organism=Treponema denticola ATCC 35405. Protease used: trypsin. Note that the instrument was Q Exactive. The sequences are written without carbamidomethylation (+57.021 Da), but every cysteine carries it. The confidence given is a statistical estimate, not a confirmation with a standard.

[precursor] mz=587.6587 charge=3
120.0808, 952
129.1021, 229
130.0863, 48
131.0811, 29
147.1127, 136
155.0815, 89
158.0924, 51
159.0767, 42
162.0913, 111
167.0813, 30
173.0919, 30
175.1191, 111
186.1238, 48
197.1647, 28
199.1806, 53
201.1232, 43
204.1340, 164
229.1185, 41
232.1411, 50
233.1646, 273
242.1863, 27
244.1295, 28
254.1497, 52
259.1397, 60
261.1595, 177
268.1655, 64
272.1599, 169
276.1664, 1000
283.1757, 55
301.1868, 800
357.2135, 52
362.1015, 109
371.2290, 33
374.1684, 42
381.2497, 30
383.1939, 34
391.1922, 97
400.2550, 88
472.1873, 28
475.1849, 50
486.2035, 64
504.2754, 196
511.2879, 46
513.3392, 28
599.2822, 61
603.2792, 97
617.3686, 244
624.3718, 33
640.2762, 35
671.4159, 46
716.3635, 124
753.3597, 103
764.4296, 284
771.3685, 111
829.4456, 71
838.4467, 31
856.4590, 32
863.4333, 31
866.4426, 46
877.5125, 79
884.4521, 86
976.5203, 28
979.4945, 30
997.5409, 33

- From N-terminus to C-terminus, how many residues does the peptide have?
  15 residues.

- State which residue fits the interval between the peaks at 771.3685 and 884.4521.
  Observed difference: 113.0836. Matching residue: leucine or isoleucine (L/I). Residue mass: 113.0841.

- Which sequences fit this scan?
  EMKDLPGILFIIDTR (confidence 99%)

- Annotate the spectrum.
  276.17 y2, 120.08 imm F, 764.43 y6, 233.16 int. LF-CO, 617.37 y5, 504.28 y4, 261.16 int. LF, 175.12 y1, 771.37 b7, 753.36 b7-H2O, 391.19 y3, 155.08 int. PG, 884.45 b8, 877.51 y7, 268.17 int. LPG, 486.20 b4-H2O, 599.28 b5-H2O, 259.14 y2-NH3, 357.21 int. KDL, 158.09 y1-NH3, 866.44 b8-H2O, 201.12 int. DL-CO, 374.17 y3-NH3, 229.12 int. DL, 383.19 int. DLPG, 997.54 b9, 856.46 a8, 381.25 int. LPGI, 244.13 y4-NH3^2+